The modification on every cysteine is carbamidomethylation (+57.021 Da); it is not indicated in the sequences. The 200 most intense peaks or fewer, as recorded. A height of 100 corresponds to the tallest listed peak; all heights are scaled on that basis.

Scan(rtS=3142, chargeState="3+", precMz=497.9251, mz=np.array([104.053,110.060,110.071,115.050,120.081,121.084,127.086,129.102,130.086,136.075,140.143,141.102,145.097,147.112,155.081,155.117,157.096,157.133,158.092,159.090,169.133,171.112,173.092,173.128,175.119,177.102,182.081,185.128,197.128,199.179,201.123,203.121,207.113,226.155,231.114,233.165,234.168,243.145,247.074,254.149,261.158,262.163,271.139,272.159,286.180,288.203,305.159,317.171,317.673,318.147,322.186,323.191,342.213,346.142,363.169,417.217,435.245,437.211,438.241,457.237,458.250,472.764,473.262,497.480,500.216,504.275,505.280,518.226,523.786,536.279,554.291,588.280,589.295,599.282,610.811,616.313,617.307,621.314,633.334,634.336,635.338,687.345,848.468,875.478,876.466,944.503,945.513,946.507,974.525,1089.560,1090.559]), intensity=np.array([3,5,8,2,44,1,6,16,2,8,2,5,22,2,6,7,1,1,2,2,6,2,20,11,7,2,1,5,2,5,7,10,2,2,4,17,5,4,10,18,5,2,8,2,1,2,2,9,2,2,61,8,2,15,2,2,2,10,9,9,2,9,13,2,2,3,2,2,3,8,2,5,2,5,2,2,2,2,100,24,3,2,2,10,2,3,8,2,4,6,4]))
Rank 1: ATVMDVK[GG]PVDFR
Certainty: near certain, 99%
Calculated monoisotopic mass: 1490.7551 Da
Precursor mass error: -1.1 ppm
Matched intensity: 72%
Protein match: Replication protein A 70 kDa DNA-binding subunit (Rpa1, Q8VEE4)
Neutral mass: 1490.753 Da
Peak identities:
  104.053 M immonium
  120.081 F immonium
  121.084 F immonium isotope
  145.097 a2
  155.081 b2-H2O
  158.092 y1-NH3
  169.133 PV-CO internal
  173.092 b2
  173.128 TV-CO internal
  175.119 y1
  197.128 PV internal
  201.123 TV internal
  203.121 VM-CO internal
  231.114 VM internal
  247.074 MD internal
  254.149 b3-H2O
  272.159 b3
  305.159 y2-NH3
  317.171 y5++
  317.673 y5++ isotope
  322.186 y2
  323.191 y2 isotope
  342.213 VK[GG] internal
  346.142 VMD internal
  437.211 y3
  438.241 y6++
  457.237 DVK[GG] internal
  500.216 b5-H2O
  518.226 b5
  536.279 y4
  554.291 DVK[GG]P internal
  588.280 MDVK[GG] internal
  599.282 b6-H2O
  610.811 y9++
  616.313 y5-NH3
  617.307 b6
  633.334 y5
  634.336 y5 isotope
  635.338 y5 2nd isotope
  875.478 y6
  974.525 y7
  1089.560 y8
  1090.559 y8 isotope

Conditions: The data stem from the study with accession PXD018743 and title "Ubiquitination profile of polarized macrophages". The sample derives from Mus musculus. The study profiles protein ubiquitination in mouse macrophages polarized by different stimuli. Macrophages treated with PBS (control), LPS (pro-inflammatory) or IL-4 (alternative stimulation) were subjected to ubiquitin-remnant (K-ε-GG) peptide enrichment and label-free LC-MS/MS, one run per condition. Recorded for this sample: material: macrophages; treatment: lipopolysaccharide; extract: K-ε-GG ubiquitin remnant peptide enrichment. Digestion: trypsin. Data were collected with HCD fragmentation on Q Exactive.